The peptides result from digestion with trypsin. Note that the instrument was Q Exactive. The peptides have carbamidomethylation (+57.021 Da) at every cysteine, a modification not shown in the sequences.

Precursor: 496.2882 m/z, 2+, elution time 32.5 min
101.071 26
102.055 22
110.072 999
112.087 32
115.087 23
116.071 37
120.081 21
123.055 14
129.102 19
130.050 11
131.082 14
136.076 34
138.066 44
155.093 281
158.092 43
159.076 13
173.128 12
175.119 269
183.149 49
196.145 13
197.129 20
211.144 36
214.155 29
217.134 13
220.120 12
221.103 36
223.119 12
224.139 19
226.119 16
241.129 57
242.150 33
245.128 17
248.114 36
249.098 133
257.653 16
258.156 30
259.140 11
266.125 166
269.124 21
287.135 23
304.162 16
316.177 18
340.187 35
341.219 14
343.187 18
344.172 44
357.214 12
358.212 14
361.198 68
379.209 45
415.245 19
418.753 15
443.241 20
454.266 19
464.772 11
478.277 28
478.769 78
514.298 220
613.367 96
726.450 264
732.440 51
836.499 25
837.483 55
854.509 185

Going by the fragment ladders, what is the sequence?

The precursor sits at m/z 496.2882 with charge 2+, so the neutral mass is 990.562 Da.

The y series is read from the C-terminus and starts from water plus a proton (19.018):
y1 175.119: +156.101 = R
y2 304.162: +129.043 = E
y4 514.298: +210.136 = a gap that may be L/I + P (this step gives no order)
y5 613.367: +99.069 = V
y6 726.450: +113.083 = L/I
y7 854.509: +128.059 = Q
MH+ exceeds the last y ion by 137.06, corresponding to H

b series from the N-terminal end, starting value H+ (1.007):
b2 266.125: +265.118 = a gap that may be H + Q (this step gives no order)
b3 379.209: +113.084 = L/I
b4 478.277: +99.068 = V

From these steps alone: HQLV[gap 210.136]ER. I and L are not distinguished.

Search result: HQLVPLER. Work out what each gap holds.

Gap 210.136 -> PL (210.137)
Its calculated mass is 990.561 Da, and the precursor gives 990.562.

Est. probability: 99%
Assigned peaks: imm. Q = 101.071, imm. E = 102.055, imm. H = 110.072, imm. R-NH3 = 112.087, y1-NH3 = 158.092, y1 = 175.119, int. PL-CO = 183.149, int. VP = 197.129, int. PL = 211.144, int. QL-CO = 214.155, int. QL = 242.150, b2-H2O = 248.114, b2-NH3 = 249.098, y4(2+) = 257.653, b2 = 266.125, y2-NH3 = 287.135, y2 = 304.162, int. PLE = 340.187, int. QLV = 341.219, b3-H2O = 361.198, b3 = 379.209, y7-H2O(2+) = 418.753, b4 = 478.277, y4 = 514.298, y5 = 613.367, y6 = 726.450, y7-H2O = 836.499, y7-NH3 = 837.483, y7 = 854.509